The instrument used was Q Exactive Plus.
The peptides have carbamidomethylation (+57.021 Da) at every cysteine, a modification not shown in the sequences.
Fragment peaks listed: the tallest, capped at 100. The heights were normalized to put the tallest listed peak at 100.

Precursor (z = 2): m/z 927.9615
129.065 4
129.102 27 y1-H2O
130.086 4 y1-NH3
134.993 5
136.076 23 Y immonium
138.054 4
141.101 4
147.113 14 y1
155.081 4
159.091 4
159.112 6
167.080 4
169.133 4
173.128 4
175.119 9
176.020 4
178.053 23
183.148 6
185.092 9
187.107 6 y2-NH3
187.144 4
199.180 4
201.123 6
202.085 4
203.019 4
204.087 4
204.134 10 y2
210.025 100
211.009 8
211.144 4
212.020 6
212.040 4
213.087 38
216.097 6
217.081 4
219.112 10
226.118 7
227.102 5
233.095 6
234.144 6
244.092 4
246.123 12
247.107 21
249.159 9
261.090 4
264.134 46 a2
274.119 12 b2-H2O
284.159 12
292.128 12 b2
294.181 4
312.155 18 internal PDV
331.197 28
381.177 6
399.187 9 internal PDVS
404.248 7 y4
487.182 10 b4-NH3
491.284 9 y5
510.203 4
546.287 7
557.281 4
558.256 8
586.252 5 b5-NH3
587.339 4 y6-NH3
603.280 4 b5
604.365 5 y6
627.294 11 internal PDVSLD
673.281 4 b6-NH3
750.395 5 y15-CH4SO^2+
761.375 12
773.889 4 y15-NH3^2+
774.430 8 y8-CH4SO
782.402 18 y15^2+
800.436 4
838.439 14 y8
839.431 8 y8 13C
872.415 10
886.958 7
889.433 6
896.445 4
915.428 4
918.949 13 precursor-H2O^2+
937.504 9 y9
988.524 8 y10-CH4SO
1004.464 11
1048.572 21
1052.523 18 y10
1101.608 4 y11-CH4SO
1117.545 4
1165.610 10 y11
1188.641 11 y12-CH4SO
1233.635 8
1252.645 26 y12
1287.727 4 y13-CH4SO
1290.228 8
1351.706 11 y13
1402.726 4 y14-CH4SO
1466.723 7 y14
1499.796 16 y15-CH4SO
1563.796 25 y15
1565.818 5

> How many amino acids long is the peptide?
Residues: 17.

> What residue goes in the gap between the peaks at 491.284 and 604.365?
The spacing comes out at 113.081. That corresponds to leucine or isoleucine (L/I), residue mass 113.084.

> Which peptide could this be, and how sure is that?
QYPDVSLDVSM[+15.9949]LSSLGK
Estimated probability: 0.99

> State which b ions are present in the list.
b2 and b5.

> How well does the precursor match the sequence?
Error in ppm: +0.2 (calculated m/z 927.9613).